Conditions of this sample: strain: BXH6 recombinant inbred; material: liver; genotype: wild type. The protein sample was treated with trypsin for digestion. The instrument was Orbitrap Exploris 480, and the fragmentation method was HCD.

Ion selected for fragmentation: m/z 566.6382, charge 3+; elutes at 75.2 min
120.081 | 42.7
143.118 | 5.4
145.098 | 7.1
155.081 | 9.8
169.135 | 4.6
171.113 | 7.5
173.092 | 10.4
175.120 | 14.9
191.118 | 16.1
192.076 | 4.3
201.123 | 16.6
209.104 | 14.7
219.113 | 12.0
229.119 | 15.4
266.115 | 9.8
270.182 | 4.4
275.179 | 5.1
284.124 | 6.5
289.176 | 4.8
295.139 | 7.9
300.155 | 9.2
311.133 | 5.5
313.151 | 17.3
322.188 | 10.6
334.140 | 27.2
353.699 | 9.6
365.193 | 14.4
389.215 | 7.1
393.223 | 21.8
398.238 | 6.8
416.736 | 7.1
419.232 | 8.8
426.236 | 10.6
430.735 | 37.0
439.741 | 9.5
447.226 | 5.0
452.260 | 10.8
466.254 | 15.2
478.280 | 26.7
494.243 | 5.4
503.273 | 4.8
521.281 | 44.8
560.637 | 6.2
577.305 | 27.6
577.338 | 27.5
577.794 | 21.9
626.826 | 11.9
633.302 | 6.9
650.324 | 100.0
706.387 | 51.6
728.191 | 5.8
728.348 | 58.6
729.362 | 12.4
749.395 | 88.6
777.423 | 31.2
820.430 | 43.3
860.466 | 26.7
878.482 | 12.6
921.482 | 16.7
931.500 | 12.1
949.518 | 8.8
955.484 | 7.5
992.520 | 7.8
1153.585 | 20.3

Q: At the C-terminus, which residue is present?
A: Arginine, i.e. R.

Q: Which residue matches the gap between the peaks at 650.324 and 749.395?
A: The spacing of 99.071 matches valine (V), whose residue mass is 99.068.

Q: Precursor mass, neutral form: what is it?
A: 1696.893 Da = 3 × (m/z − 1.00728).

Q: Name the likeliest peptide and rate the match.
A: AHGVLVEATAVEQAFR
Confidence: very high

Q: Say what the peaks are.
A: Imm-F 120.081, AV-CO internal 143.118, AT-CO internal 145.098, AT-H2O internal 155.081, AV internal 171.113, AT internal 173.092, y1 175.120, VE-CO internal 201.123, b2 209.104, VE internal 229.119, GVL internal 270.182, b6++ 289.176, VEA internal 300.155, y2 322.188, b7++ 353.699, b4 365.193, b8++ 389.215, y3 393.223, b9-H2O++ 430.735, b9++ 439.741, b10-H2O++ 466.254, b5 478.280, y4-H2O 503.273, y4 521.281, prec-H2O+++ 560.637, b6 577.338, y5-NH3 633.302, y5 650.324, b7 706.387, y6 749.395, b8 777.423, y7 820.430, b9-H2O 860.466, b9 878.482, y8 921.482, b10-H2O 931.500, b10 949.518, y9 992.520
Probable co-eluting peptide: FADIVPTNIPHMTSR (3+), giving b2 219.113, b3 334.140, b4 447.226, y4 494.243, y6 728.348, y8 955.484, y10 1153.585